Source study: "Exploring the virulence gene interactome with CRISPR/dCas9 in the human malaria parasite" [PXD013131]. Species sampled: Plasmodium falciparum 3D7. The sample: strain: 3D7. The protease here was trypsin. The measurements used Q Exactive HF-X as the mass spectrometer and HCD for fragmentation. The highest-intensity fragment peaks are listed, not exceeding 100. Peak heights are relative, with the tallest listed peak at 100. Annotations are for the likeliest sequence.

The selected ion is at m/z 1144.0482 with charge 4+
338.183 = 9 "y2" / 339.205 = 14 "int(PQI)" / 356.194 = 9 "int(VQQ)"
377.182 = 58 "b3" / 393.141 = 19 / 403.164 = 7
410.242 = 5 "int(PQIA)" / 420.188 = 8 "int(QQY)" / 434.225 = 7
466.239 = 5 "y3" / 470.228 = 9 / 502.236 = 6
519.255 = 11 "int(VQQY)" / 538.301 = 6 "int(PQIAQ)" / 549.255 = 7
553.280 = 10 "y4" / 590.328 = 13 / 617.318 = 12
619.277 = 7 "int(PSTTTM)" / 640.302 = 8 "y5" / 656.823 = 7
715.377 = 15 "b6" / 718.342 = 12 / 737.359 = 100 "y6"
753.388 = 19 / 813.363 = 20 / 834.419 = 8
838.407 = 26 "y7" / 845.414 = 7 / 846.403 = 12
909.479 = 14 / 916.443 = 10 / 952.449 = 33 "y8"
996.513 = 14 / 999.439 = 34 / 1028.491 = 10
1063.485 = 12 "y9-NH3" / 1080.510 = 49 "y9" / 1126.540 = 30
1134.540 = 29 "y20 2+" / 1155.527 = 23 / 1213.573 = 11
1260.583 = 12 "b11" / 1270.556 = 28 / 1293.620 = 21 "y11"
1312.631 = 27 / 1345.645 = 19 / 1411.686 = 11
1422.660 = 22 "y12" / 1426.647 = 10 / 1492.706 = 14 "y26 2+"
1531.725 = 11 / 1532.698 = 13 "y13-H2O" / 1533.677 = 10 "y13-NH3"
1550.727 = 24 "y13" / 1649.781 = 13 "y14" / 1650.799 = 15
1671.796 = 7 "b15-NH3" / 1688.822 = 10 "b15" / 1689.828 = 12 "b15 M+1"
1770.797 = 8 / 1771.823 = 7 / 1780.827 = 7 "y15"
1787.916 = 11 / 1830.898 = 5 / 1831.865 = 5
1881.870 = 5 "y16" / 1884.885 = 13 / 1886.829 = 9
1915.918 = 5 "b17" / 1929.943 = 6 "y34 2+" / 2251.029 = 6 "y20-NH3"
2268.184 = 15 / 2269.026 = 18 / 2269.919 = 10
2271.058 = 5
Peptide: NYVPQIAQNTMTNNVVQQYVPSTTTMVQENVQNTPSSQYR, 99%
Elemental formula: C194H306N56O68S2 | Calculated monoisotopic mass: 4572.1649 Da | Precursor mass error: -0.3 ppm | Matched intensity: 53% | Cleavages seen: 21 of 39 | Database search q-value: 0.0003 | Protein: Pv-fam-g protein (PF3D7_1455300, Q8IKS5) | Protein's organism: Plasmodium falciparum | Residues the ladder does not order: N1-V3, P4-I6, A7-M11, T12-N14, V16-Q17, Q18-V20, P21-T24, N30-V31, Y39-R40